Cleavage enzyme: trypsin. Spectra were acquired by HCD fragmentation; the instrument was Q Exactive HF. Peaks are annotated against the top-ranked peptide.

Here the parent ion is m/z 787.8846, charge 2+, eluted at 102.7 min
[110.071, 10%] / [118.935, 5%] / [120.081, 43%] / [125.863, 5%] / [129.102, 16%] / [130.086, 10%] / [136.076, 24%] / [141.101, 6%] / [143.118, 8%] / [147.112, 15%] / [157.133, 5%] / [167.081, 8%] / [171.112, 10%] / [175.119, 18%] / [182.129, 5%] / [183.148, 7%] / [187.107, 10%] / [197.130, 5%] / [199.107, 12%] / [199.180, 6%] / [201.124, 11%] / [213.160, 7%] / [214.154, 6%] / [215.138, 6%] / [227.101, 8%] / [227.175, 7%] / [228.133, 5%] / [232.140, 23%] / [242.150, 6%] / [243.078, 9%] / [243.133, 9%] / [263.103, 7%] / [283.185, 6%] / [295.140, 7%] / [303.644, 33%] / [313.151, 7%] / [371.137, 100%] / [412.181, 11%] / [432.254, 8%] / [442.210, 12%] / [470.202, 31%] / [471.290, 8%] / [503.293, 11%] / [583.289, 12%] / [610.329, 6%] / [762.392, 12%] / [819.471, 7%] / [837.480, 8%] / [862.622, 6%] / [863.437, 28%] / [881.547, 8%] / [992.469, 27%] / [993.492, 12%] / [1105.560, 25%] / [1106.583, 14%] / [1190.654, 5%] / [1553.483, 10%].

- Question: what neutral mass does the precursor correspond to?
  1573.755 Da = 2 × (m/z − 1.00728).

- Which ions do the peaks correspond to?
  y1 +R: 175.119
y2 +G: 232.140
y4 +TV: 432.254
y5 +A: 503.293
y7 +C[Carbamidomethyl]V: 762.392
y8 +T: 863.437
y9 +E: 992.469
y10 +L: 1105.560
b2 +[Gln->pyro-Glu]-QM: 243.078
b3 +Q: 371.137
b4 +V: 470.202
b5 +L: 583.289
a4: 442.210
internal-VA-CO: 143.118
internal-VA: 171.112
internal-TV: 201.124
internal-VL: 213.160
internal-LE-CO: 215.138
internal-QV: 228.133
internal-LE: 243.133

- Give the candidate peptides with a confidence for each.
  [Gln->pyro-Glu]-QMQVLETC[Carbamidomethyl]VATVGR
Confidence: 0.99

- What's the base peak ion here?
  That peak, m/z 371.137, is b3: the first 3 residues (QMQ), charge 1+.

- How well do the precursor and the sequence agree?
  That is an error of -2.9 ppm, since the calculated m/z is 787.8869.